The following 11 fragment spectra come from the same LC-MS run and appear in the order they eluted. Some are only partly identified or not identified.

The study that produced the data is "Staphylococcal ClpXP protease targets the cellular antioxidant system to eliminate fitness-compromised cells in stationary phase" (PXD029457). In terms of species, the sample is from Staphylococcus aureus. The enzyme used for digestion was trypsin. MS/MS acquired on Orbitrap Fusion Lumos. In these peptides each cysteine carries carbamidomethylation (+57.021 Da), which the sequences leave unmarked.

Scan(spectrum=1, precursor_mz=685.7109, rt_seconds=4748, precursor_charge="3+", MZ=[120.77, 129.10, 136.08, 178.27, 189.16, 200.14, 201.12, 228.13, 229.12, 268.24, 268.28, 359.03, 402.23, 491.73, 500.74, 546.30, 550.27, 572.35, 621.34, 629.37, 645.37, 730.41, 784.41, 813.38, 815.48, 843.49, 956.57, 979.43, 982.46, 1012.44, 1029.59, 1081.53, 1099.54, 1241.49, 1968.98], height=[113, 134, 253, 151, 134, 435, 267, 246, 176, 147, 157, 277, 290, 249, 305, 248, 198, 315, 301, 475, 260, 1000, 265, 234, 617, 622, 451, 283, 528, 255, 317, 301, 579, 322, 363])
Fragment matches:
402.23: y4
572.35: y6 +GL
629.37: y7 +G
730.41: y8 +T
843.49: y9 +L
956.57: y10 +I
621.34: b5
784.41: b6 +Y
500.74: b8++ +DT
1099.54: b9 +V
550.27: b9++
129.10: y1-H2O
982.46: b8-H2O
491.73: b8-H2O++
1081.53: b9-H2O
201.12: int. TV
228.13: int. GGL
136.08: immonium Y
Candidates, best first:
1. HALEK(ac)YDTVILTGGLGPTK [0.85]
Modifications: acetylation on K5
Share of listed intensity explained: 60%

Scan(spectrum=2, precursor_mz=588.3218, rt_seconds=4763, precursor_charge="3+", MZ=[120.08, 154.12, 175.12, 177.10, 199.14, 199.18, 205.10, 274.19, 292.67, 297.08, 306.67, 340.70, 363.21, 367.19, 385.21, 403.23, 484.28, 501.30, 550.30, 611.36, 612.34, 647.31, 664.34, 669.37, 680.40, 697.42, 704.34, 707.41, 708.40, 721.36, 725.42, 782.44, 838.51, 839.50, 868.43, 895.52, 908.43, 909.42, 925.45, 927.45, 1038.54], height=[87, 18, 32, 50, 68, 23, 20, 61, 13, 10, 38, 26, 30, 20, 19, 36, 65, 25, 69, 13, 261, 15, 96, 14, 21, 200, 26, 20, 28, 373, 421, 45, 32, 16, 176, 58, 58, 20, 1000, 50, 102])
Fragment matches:
175.12: y1 +R
274.19: y2 +V
403.23: y3 +E
550.30: y4 +F
664.34: y5 +N
721.36: y6 +G
868.43: y7 +F
925.45: y8 +G
1038.54: y9 +I
385.21: b3 +GEK(but)
484.28: b4 +V
612.34: b5 +Q
306.67: b5++
725.42: b6 +L
363.21: b6++
838.51: b7 +I
895.52: b8 +G
647.31: y5-NH3
704.34: y6-NH3
908.43: y8-NH3
367.19: b3-H2O
707.41: b6-H2O
708.40: b6-NH3
697.42: a6
177.10: int. GF-CO
205.10: int. GF
120.08: immonium F
Candidates, best first:
1. GEK(but)VQLIGFGNFEVR [0.75]

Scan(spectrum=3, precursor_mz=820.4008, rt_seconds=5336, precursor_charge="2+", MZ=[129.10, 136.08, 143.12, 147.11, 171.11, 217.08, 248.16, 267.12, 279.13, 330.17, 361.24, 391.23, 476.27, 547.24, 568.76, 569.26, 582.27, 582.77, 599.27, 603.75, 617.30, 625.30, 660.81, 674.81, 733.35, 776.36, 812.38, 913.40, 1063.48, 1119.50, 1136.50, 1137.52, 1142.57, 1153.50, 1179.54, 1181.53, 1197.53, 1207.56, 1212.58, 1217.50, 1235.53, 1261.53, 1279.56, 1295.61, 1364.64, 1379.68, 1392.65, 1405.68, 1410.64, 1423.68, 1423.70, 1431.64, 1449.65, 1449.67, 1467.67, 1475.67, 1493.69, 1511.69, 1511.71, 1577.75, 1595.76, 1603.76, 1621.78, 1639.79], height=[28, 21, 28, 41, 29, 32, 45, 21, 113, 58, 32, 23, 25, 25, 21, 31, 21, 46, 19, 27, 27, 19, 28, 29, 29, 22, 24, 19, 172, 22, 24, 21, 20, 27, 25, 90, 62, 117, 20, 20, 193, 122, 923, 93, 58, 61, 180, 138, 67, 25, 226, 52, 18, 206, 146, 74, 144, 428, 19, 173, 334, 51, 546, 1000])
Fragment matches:
147.11: y1 +K
248.16: y2 +T
361.24: y3 +L
476.27: y4 +D
913.40: y8
1197.53: y11 +NAV
599.27: y11++
1423.70: y13 +LI
217.08: b2 +TD
330.17: b3 +L
1279.56: b12
1392.65: b13 +L
1493.69: b14 +T
129.10: y1-H2O
1179.54: y11-H2O
1261.53: b12-H2O
1475.67: b14-H2O
1364.64: a13
1639.79: parent
Candidates, best first:
1. TDLINAVAEQADLTK plus a potassium ion in place of a proton (+37.956 Da), site not determined [0.90]
From protein: DNA-binding protein HU (hup, Q99U17)
Location: 4-18
Protein's organism: Staphylococcus aureus

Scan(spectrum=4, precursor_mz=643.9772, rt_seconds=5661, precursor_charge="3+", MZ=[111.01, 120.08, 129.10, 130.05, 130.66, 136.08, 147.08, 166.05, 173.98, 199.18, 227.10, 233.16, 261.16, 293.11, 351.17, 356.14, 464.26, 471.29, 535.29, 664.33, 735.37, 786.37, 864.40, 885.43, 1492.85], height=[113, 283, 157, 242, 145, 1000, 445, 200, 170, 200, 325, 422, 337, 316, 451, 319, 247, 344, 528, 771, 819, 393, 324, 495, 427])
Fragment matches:
351.17: y3 +M(ox)GK
464.26: y4 +L
535.29: y5 +A
664.33: y6 +E
735.37: y7 +A
864.40: y8 +E
261.16: b2 +FL
129.10: y1-H2O
471.29: y5-CH4SO
786.37: b7-H2O
885.43: b8-H2O
233.16: a2
227.10: int. PE
356.14: int. PEE
120.08: immonium F
136.08: immonium Y
Candidates, best first:
1. FLTPEESVYEAEALM(ox)GK [0.90]
Modifications: oxidation on M15
Share of listed intensity explained: 76%
From protein: Inosine-5'-monophosphate dehydrogenase (guaB, P65169)
Location: 101-117
Protein's organism: Staphylococcus aureus
Specificity: one end was not made by the enzyme

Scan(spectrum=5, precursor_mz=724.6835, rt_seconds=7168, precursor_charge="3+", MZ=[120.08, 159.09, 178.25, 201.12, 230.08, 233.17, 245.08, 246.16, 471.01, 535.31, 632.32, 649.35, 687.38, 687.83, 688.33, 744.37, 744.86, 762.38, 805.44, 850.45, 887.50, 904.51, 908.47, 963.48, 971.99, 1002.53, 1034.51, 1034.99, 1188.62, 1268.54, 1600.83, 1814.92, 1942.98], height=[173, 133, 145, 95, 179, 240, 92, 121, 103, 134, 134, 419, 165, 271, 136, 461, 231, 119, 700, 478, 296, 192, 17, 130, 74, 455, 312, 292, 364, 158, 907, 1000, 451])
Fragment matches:
535.31: y5
649.35: y6 +N
805.44: y8 +GV
904.51: y9 +V
687.83: y13++
744.37: y14++ +I
1600.83: y15 +L
850.45: y16++ +V
1814.92: y17 +D
1942.98: y18 +Q
971.99: y18++
230.08: b2 +ND
1268.54: b11
632.32: y6-NH3
963.48: y18-NH3++
120.08: immonium F
Candidates, best first:
1. NDQDVLIFGEDVGVNGGVFR plus a sodium ion in place of a proton (+21.982 Da), site not determined [0.90]

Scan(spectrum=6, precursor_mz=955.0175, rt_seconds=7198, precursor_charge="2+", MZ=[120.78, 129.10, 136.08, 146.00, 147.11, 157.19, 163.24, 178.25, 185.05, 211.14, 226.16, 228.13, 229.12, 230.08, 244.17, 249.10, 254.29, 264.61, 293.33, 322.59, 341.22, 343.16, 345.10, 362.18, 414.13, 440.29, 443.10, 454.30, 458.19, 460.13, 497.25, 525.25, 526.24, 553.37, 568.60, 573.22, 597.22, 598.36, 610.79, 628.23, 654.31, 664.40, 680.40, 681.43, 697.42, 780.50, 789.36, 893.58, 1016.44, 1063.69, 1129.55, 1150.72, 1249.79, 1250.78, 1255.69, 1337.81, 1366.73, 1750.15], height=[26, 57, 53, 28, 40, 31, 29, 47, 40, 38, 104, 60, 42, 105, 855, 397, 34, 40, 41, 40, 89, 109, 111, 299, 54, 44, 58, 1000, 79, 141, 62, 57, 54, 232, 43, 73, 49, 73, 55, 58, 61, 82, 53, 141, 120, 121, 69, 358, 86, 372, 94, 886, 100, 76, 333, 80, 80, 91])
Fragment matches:
147.11: y1 +K
244.17: y2 +P
454.30: y4 +PL
553.37: y5 +V
681.43: y6 +Q
780.50: y7 +V
893.58: y8 +L
1063.69: y10 +GI
1150.72: y11 +S
1249.79: y12 +V
229.12: b2 +LN(deam)
343.16: b3 +N
458.19: b4 +D
573.22: b5 +D
1016.44: b10
1129.55: b11 +L
129.10: y1-H2O
226.16: y2-H2O
664.40: y6-NH3
211.14: int. PL
228.13: int. VQ
230.08: int. N(deam)N
341.22: int. LVQ
345.10: int. N(deam)ND
440.29: int. LVQV
460.13: int. N(deam)NDD
Candidates, best first:
1. LN(deam)NDDSVSGILVQVPLPK [0.60]
2. LNN(deam)DDSVSGILVQVPLPK [0.35]
From protein: Bifunctional protein FolD (folD, Q99V34)
Location: 85-102
Protein's organism: Staphylococcus aureus

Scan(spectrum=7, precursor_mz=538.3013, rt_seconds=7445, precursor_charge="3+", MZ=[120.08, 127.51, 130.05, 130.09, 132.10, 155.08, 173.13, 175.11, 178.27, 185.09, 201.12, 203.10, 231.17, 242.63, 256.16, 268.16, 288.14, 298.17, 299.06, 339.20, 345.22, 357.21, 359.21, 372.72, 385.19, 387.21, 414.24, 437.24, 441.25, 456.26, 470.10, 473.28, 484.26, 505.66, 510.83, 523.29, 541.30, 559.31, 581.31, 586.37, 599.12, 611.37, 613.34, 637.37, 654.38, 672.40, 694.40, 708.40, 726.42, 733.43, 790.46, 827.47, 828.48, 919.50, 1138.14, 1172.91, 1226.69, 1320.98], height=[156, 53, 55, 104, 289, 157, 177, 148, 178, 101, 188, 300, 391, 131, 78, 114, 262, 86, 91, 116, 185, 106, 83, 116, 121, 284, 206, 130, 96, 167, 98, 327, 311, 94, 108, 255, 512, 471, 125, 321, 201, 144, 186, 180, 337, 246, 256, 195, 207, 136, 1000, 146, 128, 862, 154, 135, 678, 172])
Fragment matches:
345.22: y3 +GLR
473.28: y4 +Q
586.37: y5 +L
733.43: y6 +F
790.46: y7 +G
919.50: y8 +E
1226.69: y11 +PPI
288.14: b3 +MGV
387.21: b4 +V
484.26: b5 +P
581.31: b6 +P
694.40: b7 +I
456.26: y4-NH3
654.38: y12-H2O++
359.21: a4
437.24: int. PPIE
120.08: immonium F
Candidates, best first:
1. MGVVPPIEGFLQGLR [0.99]
Modifications: none
Share of listed intensity explained: 44%
Specificity: one end was not made by the enzyme

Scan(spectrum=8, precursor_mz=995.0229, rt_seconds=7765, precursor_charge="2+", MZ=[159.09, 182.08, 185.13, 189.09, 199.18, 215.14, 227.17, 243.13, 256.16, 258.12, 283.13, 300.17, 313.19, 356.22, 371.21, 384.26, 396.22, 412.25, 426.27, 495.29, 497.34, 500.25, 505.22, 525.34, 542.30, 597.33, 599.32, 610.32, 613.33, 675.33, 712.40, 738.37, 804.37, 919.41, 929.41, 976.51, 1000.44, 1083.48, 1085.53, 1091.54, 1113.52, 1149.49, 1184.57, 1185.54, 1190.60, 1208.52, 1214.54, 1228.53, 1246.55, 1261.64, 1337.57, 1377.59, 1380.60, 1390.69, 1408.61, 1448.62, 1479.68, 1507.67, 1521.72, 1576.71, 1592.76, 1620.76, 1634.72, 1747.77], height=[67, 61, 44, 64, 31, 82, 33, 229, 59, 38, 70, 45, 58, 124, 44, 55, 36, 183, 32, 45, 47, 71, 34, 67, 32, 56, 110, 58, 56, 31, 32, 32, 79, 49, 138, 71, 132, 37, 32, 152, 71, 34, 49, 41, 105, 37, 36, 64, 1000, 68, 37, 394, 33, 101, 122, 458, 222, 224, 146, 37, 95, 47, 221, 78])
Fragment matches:
182.08: y1 +Y
185.13: b2 +AI
256.16: b3 +A
412.25: b5 +VG
525.34: b6 +I
384.26: a5
497.34: a6
Candidates, best first:
1. AIAVGIPGIQVDGM(ox)DALAVY [0.50]

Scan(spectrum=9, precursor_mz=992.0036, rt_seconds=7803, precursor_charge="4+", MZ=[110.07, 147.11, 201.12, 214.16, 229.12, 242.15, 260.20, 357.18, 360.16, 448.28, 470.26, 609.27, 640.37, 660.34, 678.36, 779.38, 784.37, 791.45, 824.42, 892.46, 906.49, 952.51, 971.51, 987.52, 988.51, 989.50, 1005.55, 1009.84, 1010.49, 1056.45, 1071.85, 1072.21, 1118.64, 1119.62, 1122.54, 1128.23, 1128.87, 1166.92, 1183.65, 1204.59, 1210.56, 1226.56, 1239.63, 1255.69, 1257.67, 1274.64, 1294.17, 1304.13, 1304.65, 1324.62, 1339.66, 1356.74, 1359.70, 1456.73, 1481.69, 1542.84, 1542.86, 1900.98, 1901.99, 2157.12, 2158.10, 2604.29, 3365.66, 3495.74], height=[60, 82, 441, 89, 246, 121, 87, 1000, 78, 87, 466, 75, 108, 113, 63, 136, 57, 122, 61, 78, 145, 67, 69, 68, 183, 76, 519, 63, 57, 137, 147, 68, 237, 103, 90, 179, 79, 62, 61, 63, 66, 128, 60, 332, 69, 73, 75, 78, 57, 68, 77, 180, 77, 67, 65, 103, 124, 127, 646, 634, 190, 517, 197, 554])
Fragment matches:
147.11: y1 +K
260.20: y2 +I
448.28: y4 +ST
791.45: y7 +LTE
906.49: y8 +D
1005.55: y9 +V
1118.64: y10 +I
1255.69: y11 +H
1356.74: y12 +T
1542.84: y14 +SV
1901.99: y17 +PFD
2157.12: y20 +PGT
1274.64: y23++ +FN(deam)E
1456.73: y27++
1128.23: y32+++
3495.74: y33 +L
229.12: b2 +DI
357.18: b3 +Q
470.26: b4 +I
640.37: b6 +LG
3365.66: y32-NH3
201.12: a2
214.16: int. IQ-CO
242.15: int. IQ
360.16: int. PFD
110.07: immonium H
Candidates, best first:
1. DIQILGIGENGHIGFN(deam)EPGTPFDSVTHIVDLTESTIK [0.45]
2. DIQILGIGEN(deam)GHIGFNEPGTPFDSVTHIVDLTESTIK [0.40]
From protein: Glucosamine-6-phosphate deaminase (nagB, P65512)
Location: 128-164
Protein's organism: Staphylococcus aureus

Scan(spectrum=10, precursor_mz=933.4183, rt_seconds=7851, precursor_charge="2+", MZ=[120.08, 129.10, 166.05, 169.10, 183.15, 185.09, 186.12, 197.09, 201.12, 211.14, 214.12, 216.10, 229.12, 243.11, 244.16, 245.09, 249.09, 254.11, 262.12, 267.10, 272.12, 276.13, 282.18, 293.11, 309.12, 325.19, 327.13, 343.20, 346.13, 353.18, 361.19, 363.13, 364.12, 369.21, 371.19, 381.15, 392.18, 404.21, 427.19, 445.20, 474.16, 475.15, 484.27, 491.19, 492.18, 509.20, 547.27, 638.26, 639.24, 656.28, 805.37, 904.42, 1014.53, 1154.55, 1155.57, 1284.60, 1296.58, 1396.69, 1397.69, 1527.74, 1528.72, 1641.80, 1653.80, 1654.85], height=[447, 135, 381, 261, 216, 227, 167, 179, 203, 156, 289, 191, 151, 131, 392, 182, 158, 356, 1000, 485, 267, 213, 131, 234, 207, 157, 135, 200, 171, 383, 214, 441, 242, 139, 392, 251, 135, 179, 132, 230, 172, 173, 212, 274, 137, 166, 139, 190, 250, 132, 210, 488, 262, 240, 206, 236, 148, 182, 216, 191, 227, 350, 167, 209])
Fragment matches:
166.05: y1 +M(ox)
267.10: y2 +T
381.15: y3 +N
509.20: y4 +Q
656.28: y5 +F
262.12: b2 +FN
361.19: b3 +V
805.37: b7
249.09: y2-H2O
363.13: y3-H2O
364.12: y3-NH3
491.19: y4-H2O
492.18: y4-NH3
638.26: y5-H2O
639.24: y5-NH3
245.09: b2-NH3
392.18: int. EVY
120.08: immonium F
Candidates, best first:
1. FNVSEEVYEIFQNTM(ox) [0.99]
Modifications: oxidation on M15
Share of listed intensity explained: 35%
From protein: Transketolase (tkt, P66962)
Location: 285-299
Protein's organism: Staphylococcus aureus
Specificity: one end was not made by the enzyme

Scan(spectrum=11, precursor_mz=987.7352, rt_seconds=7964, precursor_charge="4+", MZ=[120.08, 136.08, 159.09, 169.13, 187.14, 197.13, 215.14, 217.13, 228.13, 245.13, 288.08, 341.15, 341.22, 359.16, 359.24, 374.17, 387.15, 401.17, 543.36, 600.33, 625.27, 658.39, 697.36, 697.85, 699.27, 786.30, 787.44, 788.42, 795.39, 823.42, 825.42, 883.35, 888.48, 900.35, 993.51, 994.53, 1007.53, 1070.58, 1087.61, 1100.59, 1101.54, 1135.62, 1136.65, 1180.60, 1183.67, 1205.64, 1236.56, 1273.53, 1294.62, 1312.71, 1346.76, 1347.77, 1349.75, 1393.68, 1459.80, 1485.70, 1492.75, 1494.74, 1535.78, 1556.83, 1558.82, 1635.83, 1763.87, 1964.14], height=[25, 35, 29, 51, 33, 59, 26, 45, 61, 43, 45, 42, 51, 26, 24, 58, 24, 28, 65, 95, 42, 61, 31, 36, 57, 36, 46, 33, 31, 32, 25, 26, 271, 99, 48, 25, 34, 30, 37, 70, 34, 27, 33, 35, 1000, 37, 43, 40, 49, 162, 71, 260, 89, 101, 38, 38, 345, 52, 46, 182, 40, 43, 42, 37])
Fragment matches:
359.24: y3 +IAR
543.36: y5 +AI
658.39: y6 +D
787.44: y7 +E
888.48: y8 +T
1183.67: y11 +PVV
1312.71: y12 +E
1459.80: y13 +F
1556.83: y14 +P
288.08: b3 +GN(deam)D
387.15: b4 +V
1294.62: b12
1393.68: b13 +V
1492.75: b14 +V
1494.74: y28-NH3++
1236.56: b24-NH3++
359.16: a4
169.13: int. VP-CO
197.13: int. VP
217.13: int. PF-CO
245.13: int. PF
341.15: int. PAGD
374.17: int. PFE
120.08: immonium F
159.09: immonium W
Candidates, best first:
1. GN(deam)DVLGILCHVDVVPAGDGWDSNPFEPVVTEDAIIAR [0.85]
Modifications: deamidation on N2
Share of listed intensity explained: 60%
From protein: Putative dipeptidase SAV1751 (SAV1751, Q7A2R1)
Location: 75-111
Protein's organism: Staphylococcus aureus